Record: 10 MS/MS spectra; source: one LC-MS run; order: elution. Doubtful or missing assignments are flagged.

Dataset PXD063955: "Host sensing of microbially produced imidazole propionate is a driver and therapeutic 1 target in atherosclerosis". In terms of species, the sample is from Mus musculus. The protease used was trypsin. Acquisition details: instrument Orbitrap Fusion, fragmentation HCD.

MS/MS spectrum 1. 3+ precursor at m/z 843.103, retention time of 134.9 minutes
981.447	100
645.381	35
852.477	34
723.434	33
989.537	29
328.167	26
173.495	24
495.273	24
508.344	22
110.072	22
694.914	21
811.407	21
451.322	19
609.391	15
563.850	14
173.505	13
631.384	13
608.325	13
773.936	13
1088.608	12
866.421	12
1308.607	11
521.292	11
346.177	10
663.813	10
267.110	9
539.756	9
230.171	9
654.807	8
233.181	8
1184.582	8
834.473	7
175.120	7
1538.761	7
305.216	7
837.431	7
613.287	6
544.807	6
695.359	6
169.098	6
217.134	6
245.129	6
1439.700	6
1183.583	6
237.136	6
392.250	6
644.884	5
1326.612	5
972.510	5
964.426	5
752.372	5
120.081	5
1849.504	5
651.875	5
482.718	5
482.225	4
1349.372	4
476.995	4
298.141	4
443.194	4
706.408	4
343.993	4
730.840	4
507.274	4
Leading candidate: [+304.2071]-SESSGNDPFTIVHENTGK[+304.2071]
Reliability: 99%
Source protein: Lymphocyte antigen 75 (Ly75, Q60767)
Explained peaks:
451.322,y1
508.344,y2
609.391,y3
723.434,y4
852.477,y5
989.537,y6
495.273,y6^2
1088.608,y7
544.807,y7^2
651.875,y9^2
773.936,y11^2
392.250,b1
521.292,b2
608.325,b3
695.359,b4
752.372,b5
866.421,b6
981.447,b7
1326.612,b10
1439.700,b11
1538.761,b12
706.408,y4-NH3
834.473,y5-H2O
972.510,y6-NH3
964.426,b7-NH3
1308.607,b10-H2O
837.431,parent-NH3^3
217.134,internal PF-CO
237.136,internal VH
245.129,internal PF
267.110,internal HE
328.167,internal PFT-H2O
346.177,internal PFT
110.072,imm. H
120.081,imm. F
305.216,intact tag

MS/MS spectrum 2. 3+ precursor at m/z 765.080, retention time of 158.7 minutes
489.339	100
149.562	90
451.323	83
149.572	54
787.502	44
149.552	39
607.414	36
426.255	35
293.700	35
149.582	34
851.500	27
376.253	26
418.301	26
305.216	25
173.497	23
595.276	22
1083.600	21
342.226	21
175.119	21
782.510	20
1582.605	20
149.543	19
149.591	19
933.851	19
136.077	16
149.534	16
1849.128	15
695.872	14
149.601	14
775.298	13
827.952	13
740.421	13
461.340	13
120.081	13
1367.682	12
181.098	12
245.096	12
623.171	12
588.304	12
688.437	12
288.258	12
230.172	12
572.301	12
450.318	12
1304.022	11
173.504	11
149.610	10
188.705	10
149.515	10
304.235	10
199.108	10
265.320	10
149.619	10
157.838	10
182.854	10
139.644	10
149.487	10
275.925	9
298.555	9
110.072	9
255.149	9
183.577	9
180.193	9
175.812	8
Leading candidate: [+304.2071]-ALPPVADDC[+57.0215]PTPM[+15.9949]GVK[+304.2071] selected as M+1
Reliability: 85%
Lower-ranked matches: none of these (prob. 15%)
Source protein: Prostaglandin G/H synthase 2 (Ptgs2, Q05769)
Explained peaks:
451.323,y1
607.414,y3
851.500,y5
426.255,y5^2
376.253,b1
489.339,b2
782.510,b5
1083.600,b8
787.502,y5-CH4SO
461.340,a2
595.276,internal PPVADD
305.216,intact tag

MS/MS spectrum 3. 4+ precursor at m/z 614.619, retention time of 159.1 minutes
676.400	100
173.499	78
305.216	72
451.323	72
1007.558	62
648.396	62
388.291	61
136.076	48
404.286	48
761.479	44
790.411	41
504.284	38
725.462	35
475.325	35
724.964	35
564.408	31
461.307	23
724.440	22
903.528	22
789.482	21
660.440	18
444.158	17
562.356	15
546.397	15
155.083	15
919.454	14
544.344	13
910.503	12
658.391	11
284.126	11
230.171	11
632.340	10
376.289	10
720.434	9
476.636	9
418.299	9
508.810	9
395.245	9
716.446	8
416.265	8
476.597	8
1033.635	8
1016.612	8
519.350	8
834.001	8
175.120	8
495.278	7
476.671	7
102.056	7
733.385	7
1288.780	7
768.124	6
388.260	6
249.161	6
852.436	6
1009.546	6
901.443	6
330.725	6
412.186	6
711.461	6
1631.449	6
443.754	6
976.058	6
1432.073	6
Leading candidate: [+304.2071]-VASNLNLK[+304.2071]PGEC[+57.0215]LK[+304.2071]
Reliability: 99%
Source protein: Galectin-1 (Lgals1, P16045)
Explained peaks:
451.323,y1
564.408,y2
724.440,y3
910.503,y5
1007.558,y6
504.284,y6^2
720.434,y7^2
834.001,y9^2
404.286,b1
475.325,b2
562.356,b3
676.400,b4
789.482,b5
903.528,b6
1016.612,b7
724.964,b8^2
546.397,y2-H2O
495.278,y6-H2O^2
544.344,b3-H2O
658.391,b4-H2O
716.446,b8-NH3^2
376.289,a1
155.083,internal PG
284.126,internal PGE
444.158,internal PGEC[+57.0215]
660.440,internal NLK[+304.2071]
102.056,imm. E
305.216,intact tag
725.462,b8^2 M+1

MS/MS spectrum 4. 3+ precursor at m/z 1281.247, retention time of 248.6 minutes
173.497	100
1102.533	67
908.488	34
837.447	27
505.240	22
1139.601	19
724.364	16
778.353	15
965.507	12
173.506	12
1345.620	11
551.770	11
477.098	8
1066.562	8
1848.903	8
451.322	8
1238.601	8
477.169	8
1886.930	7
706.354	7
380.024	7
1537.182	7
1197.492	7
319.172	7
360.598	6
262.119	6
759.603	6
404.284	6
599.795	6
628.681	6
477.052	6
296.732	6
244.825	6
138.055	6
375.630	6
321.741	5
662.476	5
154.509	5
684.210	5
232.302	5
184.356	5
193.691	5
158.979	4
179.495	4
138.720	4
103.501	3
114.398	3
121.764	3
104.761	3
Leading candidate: [+304.2071]-GC[+57.0215]TTLAGTGDASDASSSFAESAFNEPGGLC[+57.0215]IGESGR selected as M+1
Reliability: 90%
Source protein: NHL repeat-containing protein 2 (Nhlrc2, Q8BZW8)
Explained peaks:
319.172,y3
505.240,y5
778.353,y7
1102.533,y11
551.770,y11^2
1345.620,y13
724.364,b4
837.447,b5
908.488,b6
965.507,b7
1066.562,b8
1238.601,b10
706.354,b4-H2O
262.119,internal FN

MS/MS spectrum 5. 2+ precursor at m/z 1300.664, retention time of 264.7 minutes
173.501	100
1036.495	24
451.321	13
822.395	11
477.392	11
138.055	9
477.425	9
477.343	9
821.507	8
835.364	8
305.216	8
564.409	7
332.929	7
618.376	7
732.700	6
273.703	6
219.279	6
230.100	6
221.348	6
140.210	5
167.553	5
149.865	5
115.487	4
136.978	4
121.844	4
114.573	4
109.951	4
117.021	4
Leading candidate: [+304.2071]-SWEDVDPAVC[+57.0215]SLDEQLK[+304.2071] selected as M+1
Reliability: 90%
Source protein: Microtubule-associated protein 1S (Map1s, Q8C052)
Explained peaks:
451.321,y1
564.409,y2
821.507,y4
822.395,b4
1036.495,b6
305.216,intact tag

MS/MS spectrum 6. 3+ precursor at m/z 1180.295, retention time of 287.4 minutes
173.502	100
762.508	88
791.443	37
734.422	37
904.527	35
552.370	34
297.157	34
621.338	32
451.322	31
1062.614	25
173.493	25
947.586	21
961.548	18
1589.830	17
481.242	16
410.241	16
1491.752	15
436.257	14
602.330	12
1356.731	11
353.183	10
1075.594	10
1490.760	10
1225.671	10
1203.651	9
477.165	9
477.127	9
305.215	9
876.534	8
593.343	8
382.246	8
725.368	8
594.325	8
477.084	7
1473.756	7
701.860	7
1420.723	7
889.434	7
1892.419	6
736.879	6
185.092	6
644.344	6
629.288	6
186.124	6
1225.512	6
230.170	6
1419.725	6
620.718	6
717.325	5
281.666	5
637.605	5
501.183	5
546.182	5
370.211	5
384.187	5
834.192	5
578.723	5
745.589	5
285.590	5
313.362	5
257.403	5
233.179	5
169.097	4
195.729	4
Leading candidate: [+304.2071]-MGQLGLGNQTDAVPSPAQIMYN[+0.9840]GQPITK[+304.2071]
Reliability: 99%
Source protein: Protein RCC2 (Rcc2, Q8BK67)
Explained peaks:
451.322,y1
552.370,y2
762.508,y4
947.586,y6
1062.614,y7
1225.671,y8
1356.731,y9
436.257,b1
621.338,b3
734.422,b4
791.443,b5
904.527,b6
961.548,b7
1075.594,b8
1203.651,b9
1419.725,b11
1490.760,b12
1589.830,b13
593.343,a3
876.534,a6
169.097,internal PA
185.092,internal PS
297.157,internal PAQ
353.183,internal PSPA
384.187,internal SPAQ
410.241,internal PAQI
481.242,internal PSPAQ
594.325,internal PSPAQI
305.215,intact tag
1420.723,b11 M+1
1491.752,b12 M+1

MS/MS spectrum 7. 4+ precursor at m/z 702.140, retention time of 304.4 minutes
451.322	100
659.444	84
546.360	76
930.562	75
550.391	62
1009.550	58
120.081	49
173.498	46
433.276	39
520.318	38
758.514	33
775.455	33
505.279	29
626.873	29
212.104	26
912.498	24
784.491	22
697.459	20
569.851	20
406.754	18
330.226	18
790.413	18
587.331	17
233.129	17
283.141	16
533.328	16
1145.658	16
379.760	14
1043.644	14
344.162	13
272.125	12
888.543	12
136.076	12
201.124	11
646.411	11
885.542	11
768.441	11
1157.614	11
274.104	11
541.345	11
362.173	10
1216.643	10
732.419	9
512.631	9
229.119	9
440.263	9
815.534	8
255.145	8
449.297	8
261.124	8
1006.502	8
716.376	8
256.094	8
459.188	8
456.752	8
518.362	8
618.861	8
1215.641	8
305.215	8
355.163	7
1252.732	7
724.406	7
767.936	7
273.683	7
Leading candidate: [+304.2071]-VHLTGINVNPNALFPPVEFPAPR selected as M+2
Reliability: 50%
Lower-ranked matches: [+304.2071]-VHLTGINVNPN[+0.9840]ALFPPVEFPAPR selected as M+1 (prob. 40%)
Source protein: Fatty acid synthase (Fasn, P19096)
Explained peaks for the first candidate:
440.263,y4
587.331,y5
716.376,y6
912.498,y8
456.752,y8^2
1009.550,y9
505.279,y9^2
541.345,b2
406.754,b5^2
520.318,b7^2
569.851,b8^2
1252.732,b9
626.873,b9^2
732.419,b11^2
767.936,b12^2
255.145,y2-NH3
283.141,internal PNA
120.081,imm. F
305.215,intact tag
768.441,b12^2 M+1
Another precursor seems to contribute: [+304.2071]-QILVGDIGDTVEDPYTSFVK[+304.2071] (4+, m/z 701.89): y1 451.322, b2 546.360, y2 550.391, b3 659.444, y3 697.459, b4 758.514, y4 784.491, b5 815.534, y5 885.542, b6 930.562, b7 1043.644, y7 1145.658

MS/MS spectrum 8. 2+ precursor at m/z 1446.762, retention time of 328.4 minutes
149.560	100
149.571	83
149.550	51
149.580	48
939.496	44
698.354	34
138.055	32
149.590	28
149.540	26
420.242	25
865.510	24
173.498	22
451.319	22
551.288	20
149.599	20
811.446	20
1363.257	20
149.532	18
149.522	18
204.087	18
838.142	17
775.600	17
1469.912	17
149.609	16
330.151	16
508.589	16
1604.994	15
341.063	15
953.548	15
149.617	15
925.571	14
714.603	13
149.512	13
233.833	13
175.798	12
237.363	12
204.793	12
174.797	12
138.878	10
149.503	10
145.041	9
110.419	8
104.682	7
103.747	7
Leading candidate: [+304.2071]-DMFLQPDLNSLVDFSTANQK[+304.2071] selected as M+1
Reliability: 85%
Lower-ranked matches: none of these (prob. 15%)
Source protein: Myb-binding protein 1A (Mybbp1a, Q7TPV4)
Explained peaks:
451.319,y1
865.510,y5
420.242,b1
551.288,b2
698.354,b3
811.446,b4
939.496,b5

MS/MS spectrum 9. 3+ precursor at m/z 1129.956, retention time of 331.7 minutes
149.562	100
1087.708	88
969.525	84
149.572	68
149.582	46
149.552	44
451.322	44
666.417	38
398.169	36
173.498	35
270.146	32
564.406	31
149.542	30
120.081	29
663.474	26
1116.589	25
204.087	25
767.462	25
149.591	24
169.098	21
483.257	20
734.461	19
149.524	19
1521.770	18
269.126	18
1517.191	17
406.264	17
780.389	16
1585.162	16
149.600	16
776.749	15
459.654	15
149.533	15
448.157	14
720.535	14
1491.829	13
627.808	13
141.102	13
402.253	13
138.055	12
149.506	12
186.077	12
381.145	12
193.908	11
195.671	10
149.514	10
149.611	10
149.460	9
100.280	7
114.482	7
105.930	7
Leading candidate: [+304.2071]-TFITSDFM[+15.9949]TGVPATPGNEIPVEVVLK[+304.2071] selected as M+1
Reliability: 50%
Lower-ranked matches: [+304.2071]-TFITSDFMTGVPATP[+15.9949]GNEIPVEVVLK[+304.2071] selected as M+1 (prob. 35%); none of these (prob. 15%)
Source protein: GMP synthase [glutamine-hydrolyzing] (Gmps, Q3THK7)
Explained peaks for the first candidate:
451.322,y1
564.406,y2
663.474,y3
1087.708,y7
406.264,b1
666.417,b3
767.462,b4
969.525,b6
1116.589,b7
269.126,internal PGN
270.146,internal PAT
398.169,internal PGNE
120.081,imm. F

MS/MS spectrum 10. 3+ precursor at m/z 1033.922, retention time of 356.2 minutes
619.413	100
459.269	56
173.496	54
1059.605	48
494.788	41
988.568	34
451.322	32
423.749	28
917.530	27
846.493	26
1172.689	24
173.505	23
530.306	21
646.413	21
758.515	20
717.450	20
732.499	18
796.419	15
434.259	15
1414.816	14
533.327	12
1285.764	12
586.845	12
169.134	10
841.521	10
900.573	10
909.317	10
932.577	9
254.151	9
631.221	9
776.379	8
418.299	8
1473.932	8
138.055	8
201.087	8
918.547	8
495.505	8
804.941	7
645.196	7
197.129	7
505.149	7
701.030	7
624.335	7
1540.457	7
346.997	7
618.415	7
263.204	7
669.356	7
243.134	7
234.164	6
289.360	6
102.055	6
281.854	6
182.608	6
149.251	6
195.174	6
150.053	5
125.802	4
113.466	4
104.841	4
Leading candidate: [+304.2071]-EVLAEAAAILEPVGLQEEAELPAK[+304.2071] selected as M+1
Reliability: 98%
Source protein: Outer kinetochore KNL1 complex subunit ZWINT (Zwint, Q9CQU5)
Explained peaks:
451.322,y1
619.413,y3
732.499,y4
932.577,y6
434.259,b1
533.327,b2
646.413,b3
717.450,b4
846.493,b5
917.530,b6
988.568,b7
1059.605,b8
1172.689,b9
1285.764,b10
1414.816,b11
618.415,a3
169.134,internal PV-CO
197.129,internal PV
201.087,internal AE
243.134,internal LE
254.151,internal PVG
624.335,internal PVGLQE
102.055,imm. E